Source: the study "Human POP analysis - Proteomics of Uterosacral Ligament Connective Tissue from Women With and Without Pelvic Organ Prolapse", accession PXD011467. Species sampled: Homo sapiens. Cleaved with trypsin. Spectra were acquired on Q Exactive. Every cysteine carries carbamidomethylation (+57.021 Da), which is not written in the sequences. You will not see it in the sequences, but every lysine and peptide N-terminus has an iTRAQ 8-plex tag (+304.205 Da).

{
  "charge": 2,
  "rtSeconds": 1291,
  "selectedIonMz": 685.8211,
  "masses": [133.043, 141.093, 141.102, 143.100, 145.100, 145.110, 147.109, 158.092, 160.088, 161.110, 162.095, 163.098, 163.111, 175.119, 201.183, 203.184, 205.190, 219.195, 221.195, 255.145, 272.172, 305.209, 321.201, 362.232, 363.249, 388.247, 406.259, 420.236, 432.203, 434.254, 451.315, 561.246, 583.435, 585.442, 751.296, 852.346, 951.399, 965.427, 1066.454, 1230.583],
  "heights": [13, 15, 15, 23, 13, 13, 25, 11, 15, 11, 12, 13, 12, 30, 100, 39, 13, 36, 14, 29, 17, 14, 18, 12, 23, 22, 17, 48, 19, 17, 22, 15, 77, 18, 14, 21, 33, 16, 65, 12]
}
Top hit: DFNEECPR (high)
Mods: only the fixed ones; Formula: C50[13C]7H87N16[15N]O20S; Calculated monoisotopic mass: 1369.6239 Da; Mass error: +2.7 ppm; Bond coverage: 5 of 7; From protein: Scaffold protein ILK (ILK, Q13418); Position in protein: 234-241; Taxon: Homo sapiens
Assignments:
133.043: imm C(cam)
158.092: y1-NH3
175.119: y1
255.145: y2-NH3
272.172: y2
420.236: b1
432.203: y3
561.246: y4
951.399: y7